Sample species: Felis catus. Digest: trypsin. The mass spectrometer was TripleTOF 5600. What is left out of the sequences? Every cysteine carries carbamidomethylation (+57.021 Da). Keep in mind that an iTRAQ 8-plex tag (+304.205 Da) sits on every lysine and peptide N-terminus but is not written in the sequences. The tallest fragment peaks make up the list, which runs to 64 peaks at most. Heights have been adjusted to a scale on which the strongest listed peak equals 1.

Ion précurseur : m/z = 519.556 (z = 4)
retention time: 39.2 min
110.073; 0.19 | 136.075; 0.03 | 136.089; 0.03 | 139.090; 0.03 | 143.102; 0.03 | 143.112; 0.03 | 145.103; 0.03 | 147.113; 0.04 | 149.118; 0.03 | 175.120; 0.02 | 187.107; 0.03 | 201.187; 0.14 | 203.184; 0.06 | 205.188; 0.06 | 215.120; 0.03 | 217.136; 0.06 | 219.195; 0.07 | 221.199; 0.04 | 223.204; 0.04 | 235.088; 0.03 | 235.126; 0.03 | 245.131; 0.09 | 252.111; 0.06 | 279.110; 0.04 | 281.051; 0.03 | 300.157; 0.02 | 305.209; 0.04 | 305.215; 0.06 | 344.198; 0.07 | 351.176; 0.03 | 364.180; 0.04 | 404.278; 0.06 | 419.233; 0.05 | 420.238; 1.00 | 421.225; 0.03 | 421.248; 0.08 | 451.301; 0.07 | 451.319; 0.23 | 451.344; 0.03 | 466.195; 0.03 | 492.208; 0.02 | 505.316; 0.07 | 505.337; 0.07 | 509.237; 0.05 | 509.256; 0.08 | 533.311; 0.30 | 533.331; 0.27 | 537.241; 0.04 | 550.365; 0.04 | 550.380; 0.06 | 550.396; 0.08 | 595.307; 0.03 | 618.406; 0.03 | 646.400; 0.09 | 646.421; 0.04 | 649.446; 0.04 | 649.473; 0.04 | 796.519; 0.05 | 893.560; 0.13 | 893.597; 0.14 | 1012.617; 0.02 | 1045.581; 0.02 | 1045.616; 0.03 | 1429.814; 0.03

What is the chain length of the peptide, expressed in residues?
It contains 13 residues.

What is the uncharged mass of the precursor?
It is 2074.195 Da, since (m/z − 1.00728) × 4 gives that value.

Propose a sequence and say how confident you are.
DILADVNHPFVVK
Assignment confidence: near certain, 99%
Other possibilities: none in contention

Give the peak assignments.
[(110.073, "immonium H"), (305.209, "tag ion"), (344.198, "PFV internal"), (351.176, "VNH internal"), (420.238, "b1"), (451.319, "y1"), (505.337, "a2"), (533.331, "b2"), (550.380, "y2"), (618.406, "a3"), (646.400, "b3"), (649.446, "y3"), (796.519, "y4"), (893.560, "y5"), (1045.581, "b7"), (1429.814, "y10")]

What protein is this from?
Ribosomal protein S6 kinase (RPS6KA1, A0ABI8A485), residues 123 to 135.

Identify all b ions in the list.
b1, b2, b3 and b7.